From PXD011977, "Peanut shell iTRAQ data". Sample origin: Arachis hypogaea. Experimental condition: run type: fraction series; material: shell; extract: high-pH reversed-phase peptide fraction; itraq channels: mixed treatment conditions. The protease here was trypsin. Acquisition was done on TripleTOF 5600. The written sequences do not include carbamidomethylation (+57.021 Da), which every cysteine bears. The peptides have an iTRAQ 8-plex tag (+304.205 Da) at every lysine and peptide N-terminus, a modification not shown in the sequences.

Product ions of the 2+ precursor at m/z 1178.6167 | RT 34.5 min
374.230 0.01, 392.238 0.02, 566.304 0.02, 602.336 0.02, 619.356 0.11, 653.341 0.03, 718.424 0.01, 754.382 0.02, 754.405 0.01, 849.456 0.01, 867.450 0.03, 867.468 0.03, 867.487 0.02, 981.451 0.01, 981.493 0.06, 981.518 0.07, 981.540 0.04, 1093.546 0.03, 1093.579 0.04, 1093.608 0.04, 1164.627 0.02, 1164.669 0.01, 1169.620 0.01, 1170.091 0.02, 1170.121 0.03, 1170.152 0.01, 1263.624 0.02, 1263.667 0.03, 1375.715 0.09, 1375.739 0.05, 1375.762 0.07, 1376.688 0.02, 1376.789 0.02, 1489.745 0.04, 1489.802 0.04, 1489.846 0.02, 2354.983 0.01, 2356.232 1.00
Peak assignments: 619.356 (y5); 718.424 (y6); 1093.579 (y9); 1164.627 (y10); 1375.715 (y12); 1489.745 (y13); 392.238 (b1); 566.304 (b3); 653.341 (b4); 754.382 (b5); 867.468 (b6); 981.518 (b7); 1263.667 (b10); 602.336 (y5-NH3); 849.456 (b6-H2O); 1169.620 (precursor-H2O++); 1170.091 (precursor-NH3++); 2356.232 (precursor); 1170.121 (precursor-H2O++ isotope)
Possible identities:
1. SSSSTLNPNAPMFVPLAYR (high)
Modified residues: only the fixed ones
Chemical formula: C98[13C]7H166N27[15N]O31S
Backbone bonds with an ion: 10 of 18
Stretches of unproven order: P8-N9, P11-F13, P15-R19